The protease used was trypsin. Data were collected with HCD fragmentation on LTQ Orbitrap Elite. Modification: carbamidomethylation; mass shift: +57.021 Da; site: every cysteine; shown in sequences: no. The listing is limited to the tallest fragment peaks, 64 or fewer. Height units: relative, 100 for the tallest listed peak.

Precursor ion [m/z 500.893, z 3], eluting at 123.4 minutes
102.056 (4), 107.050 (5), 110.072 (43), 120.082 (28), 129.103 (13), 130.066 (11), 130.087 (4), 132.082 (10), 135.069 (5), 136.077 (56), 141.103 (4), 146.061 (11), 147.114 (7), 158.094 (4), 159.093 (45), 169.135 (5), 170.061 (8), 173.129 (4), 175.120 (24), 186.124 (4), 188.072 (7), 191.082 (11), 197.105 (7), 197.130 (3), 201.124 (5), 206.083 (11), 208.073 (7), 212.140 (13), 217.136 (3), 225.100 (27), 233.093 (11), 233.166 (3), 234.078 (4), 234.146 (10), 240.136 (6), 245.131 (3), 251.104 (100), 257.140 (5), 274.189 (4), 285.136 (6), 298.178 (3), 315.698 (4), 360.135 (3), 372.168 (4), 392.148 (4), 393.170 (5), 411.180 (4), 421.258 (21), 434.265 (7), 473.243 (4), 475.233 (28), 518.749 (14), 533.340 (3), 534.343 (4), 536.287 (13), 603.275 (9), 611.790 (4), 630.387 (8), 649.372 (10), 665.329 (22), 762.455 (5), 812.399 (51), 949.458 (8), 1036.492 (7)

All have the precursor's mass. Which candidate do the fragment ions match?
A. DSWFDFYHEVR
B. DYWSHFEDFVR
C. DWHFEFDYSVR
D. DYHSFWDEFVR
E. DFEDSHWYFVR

The peptide is DYWSHFEDFVR (B).

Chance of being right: 99%
Fragment ions: y1 at 175.120 | y2 at 274.189 | y3 at 421.258 | y4 at 536.287 | y5 at 665.329 | y6 at 812.399 | y7 at 949.458 | y7^2 at 475.233 | y8 at 1036.492 | y8^2 at 518.749 | y9^2 at 611.790 | y1-NH3 at 158.094 | y9-NH3^2 at 603.275 | a2 at 251.104 | internal-SH-CO at 197.105 | internal-SH at 225.100 | internal-HF-CO at 257.140 | internal-HF at 285.136 | internal-SHF at 372.168 | internal-FED at 392.148 | internal-WSH-H2O at 393.170 | internal-WSH at 411.180 | imm(E) at 102.056 | imm(H) at 110.072 | imm(F) at 120.082 | imm(Y) at 136.077 | imm(W) at 159.093